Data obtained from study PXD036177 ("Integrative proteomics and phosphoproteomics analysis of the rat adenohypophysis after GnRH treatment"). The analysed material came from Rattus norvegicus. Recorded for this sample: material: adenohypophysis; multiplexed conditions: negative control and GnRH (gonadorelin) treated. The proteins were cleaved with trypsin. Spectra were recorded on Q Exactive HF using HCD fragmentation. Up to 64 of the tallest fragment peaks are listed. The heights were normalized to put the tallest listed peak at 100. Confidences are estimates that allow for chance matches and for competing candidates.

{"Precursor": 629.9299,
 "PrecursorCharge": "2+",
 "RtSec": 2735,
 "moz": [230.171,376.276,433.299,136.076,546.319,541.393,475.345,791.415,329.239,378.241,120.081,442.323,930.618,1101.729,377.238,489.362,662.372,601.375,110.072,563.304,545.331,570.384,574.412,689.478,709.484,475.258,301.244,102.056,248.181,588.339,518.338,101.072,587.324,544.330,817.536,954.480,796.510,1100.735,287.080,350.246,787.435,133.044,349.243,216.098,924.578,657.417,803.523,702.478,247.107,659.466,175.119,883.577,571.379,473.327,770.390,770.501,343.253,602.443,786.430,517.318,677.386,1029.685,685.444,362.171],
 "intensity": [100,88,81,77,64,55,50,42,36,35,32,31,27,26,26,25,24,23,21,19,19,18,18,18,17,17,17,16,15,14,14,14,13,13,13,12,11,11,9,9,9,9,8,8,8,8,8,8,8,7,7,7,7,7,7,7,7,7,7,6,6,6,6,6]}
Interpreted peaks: 101.072 (imm. Q); 230.171 (intact tag); 301.244 (a1); 329.239 (b1); 376.276 (y1); 442.323 (b2); 489.362 (y2); 570.384 (b3); 602.443 (y3); 657.417 (b4); 689.478 (y4); 770.501 (b5); 817.536 (y5); 883.577 (b6); 930.618 (y6)
Peptide: (tmt)-VLQSIIK(tmt) (confidence 90%); else (tmt)-VLQSLLK(tmt) (confidence 5%)
The I/L forms fit the peaks equally well.
Modifications: a TMT 6/10/11-plex tag on the N-terminus and a TMT 6/10/11-plex tag on K7
Formula: C53[13C]8H109N11[15N]2O14
Precursor mass error: +2.1 ppm
Matched intensity: 31%
Backbone bonds with an ion: 6 of 6
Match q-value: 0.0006
Observed mass: 1257.845 Da
Order not shown by the fragments: none
Likely co-fragmented peptide: (tmt)-LVVPASQC(cam)GSLIGK(tmt) (3+), giving 433.299 (y2); 541.393 (b3); 659.466 (y4); 709.484 (b5); 796.510 (b6); 803.523 (y6); 924.578 (b7)